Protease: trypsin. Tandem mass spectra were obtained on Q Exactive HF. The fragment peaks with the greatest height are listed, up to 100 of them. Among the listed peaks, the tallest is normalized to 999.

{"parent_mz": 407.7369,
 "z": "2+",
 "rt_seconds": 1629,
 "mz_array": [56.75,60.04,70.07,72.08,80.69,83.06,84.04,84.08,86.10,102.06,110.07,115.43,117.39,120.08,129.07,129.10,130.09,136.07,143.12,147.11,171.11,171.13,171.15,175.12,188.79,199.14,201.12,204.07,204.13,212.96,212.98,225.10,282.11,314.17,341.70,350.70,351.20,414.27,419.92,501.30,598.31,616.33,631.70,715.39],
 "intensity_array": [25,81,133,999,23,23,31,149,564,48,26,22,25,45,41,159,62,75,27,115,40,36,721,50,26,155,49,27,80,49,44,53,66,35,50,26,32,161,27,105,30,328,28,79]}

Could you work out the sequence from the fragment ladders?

Precursor m/z 407.7369, charge 2+, neutral mass 813.459 Da.

Reading from the C-terminal end, the y series starts at water plus a proton (19.018):
y1 147.11: +128.09 = K
y2 204.13: +57.02 = G
y4 414.27: +210.14 = perhaps L/I + P (order unknown)
y5 501.30: +87.03 = S
y6 616.33: +115.03 = D
y7 715.39: +99.06 = V
Taking the last y ion from MH+ leaves 99.08 = V

b ladder, starting at 1.007 for a proton, read from the N-terminus:
b2 199.14: +198.13 = maybe V + V
b3 314.17: +115.03 = D

The steps fix VVDS<gap 210.14>GK, where a mass stands for residues that they leave open.

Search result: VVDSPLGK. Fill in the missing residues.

- PL: calculated 210.137, observed 210.14
Calculated mass 813.460 Da; observed 813.459 Da.

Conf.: 0.99
Labelled peaks:
Imm-S 60.04
Imm-P 70.07
Imm-V 72.08
Imm-K-17 84.08
Imm-L/I 86.10
y1-18 129.10
y1-17 130.09
int(LG-28) 143.12
y1 147.11
int(LG) 171.11
a2 171.15
b2 199.14
y2 204.13
b3 314.17
y4 414.27
y5 501.30
y6-18 598.31
y6 616.33
y7 715.39